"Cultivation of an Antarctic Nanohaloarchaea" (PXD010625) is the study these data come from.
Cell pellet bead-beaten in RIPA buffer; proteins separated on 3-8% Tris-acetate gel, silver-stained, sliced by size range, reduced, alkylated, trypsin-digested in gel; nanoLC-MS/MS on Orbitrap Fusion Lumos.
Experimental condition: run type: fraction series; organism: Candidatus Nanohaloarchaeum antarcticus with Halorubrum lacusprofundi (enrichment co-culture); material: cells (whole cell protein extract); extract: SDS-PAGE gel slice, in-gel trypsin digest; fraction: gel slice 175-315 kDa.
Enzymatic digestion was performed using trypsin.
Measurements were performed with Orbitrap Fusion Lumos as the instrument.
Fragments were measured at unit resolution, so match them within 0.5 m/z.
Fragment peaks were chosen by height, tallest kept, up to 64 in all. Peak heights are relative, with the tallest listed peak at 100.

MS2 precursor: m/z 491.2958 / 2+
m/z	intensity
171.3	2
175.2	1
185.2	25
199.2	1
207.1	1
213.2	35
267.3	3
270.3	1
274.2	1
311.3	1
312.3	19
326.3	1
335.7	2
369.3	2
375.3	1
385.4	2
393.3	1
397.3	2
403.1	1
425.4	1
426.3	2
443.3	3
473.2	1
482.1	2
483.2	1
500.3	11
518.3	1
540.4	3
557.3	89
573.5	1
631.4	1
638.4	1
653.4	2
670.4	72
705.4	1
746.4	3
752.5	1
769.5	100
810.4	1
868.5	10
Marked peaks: 443.3 = y4, 500.3 = y5, 557.3 = y6, 670.4 = y7, 335.7 = y7++, 769.5 = y8, 385.4 = y8++, 868.5 = y9, 213.2 = b2, 312.3 = b3, 369.3 = y3-NH3, 540.4 = y6-NH3, 653.4 = y7-NH3, 185.2 = a2
Putative IDs:
1) IVVIGGGPNR 0.99
Calculated monoisotopic mass: 980.5767 Da; Share of listed intensity explained: 91%; Bond coverage: 6 of 9; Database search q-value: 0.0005; Observed mass: 980.577 Da; Residues whose order the peaks leave open: G7-R10